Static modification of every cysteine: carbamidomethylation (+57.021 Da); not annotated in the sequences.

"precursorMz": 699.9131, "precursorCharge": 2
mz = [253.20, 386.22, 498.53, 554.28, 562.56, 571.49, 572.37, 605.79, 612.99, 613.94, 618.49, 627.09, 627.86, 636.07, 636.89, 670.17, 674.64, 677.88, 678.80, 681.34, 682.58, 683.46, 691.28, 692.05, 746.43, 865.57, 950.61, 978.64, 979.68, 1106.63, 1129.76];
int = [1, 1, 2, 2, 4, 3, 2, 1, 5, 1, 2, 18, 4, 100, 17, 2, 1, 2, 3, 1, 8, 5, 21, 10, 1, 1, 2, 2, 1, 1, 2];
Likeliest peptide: LRNLRTGAIQEK 0.90
Mods: none | Calculated mass: 1397.8103 Da | Mass error: +1.0 ppm | Matched intensity: 13% | Bonds covered: 2 of 11 | From protein: Elongation factor P (efp, P49778) | Protein's organism: Bacillus subtilis | Measured neutral mass: 1397.812 Da | Stretches of unproven order: L1-Q10
Annotated peaks: 627.09 [b11++], 562.56 [b10++], 571.49 [y5-NH3], 978.64 [b9-NH3], 979.68 [b9-NH3 iso1]

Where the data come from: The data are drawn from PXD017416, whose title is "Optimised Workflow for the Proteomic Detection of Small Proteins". Organism: Bacillus subtilis subsp. subtilis str. 168. Recorded for this sample: strain: 168 trp+; material: cells (intracellular proteins); extract: Lys-C digest; method: LTQ Orbitrap Elite, CID. Acquired with CID fragmentation. Fragment tolerance: 0.5 m/z.